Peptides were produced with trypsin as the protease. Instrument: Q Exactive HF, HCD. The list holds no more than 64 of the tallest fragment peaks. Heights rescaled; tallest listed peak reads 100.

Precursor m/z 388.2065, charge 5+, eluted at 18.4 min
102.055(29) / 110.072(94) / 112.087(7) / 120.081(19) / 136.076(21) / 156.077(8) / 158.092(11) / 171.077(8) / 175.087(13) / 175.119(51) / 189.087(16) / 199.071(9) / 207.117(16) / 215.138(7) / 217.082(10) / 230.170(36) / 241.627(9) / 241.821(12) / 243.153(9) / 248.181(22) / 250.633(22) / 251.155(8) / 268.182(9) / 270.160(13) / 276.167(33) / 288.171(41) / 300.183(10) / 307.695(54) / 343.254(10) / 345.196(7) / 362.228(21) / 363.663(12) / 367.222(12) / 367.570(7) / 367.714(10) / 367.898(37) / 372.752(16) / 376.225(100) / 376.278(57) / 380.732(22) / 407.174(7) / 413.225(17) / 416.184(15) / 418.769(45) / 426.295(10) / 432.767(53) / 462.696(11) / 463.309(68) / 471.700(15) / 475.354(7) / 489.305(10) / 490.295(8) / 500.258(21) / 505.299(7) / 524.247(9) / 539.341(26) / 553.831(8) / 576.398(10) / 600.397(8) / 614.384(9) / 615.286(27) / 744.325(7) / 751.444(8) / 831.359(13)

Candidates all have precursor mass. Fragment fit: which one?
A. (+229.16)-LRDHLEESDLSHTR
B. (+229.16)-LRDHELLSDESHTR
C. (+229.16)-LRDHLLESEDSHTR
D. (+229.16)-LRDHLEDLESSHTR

C, i.e. (+229.16)-LRDHLLESEDSHTR. Matching b and y ions: 13 for A, 16 for B, 19 for C and 13 for D.

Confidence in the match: confident, 99%
Fragment matches:
* 376.225 = b4^2
* 110.072 = imm. H
* 307.695 = b3^2
* 432.767 = b5^2
* 175.119 = y1
* 230.170 = intact tag
* 276.167 = y2
* 102.055 = imm. E
* 615.286 = y5
* 250.633 = y4^2
* 500.258 = y4
* 413.225 = y3
* 189.087 = int. ES-CO
* 207.117 = y3^2
* 471.700 = y8-H2O^2
* 416.184 = y7^2
* 831.359 = y7
* 367.222 = b4-H2O^2
* 363.663 = y6-H2O^2
* 158.092 = y1-NH3
* 343.254 = b1
* 367.714 = b4-NH3^2
* 217.082 = int. ES
* 489.305 = b6^2
* 241.627 = y4-H2O^2
* 199.071 = int. ES-H2O
* 614.384 = b3
* 251.155 = b4^3
* 751.444 = b4
* 553.831 = b7^2
* 112.087 = imm. R-NH3
* 744.325 = y6
* 407.174 = y7-H2O^2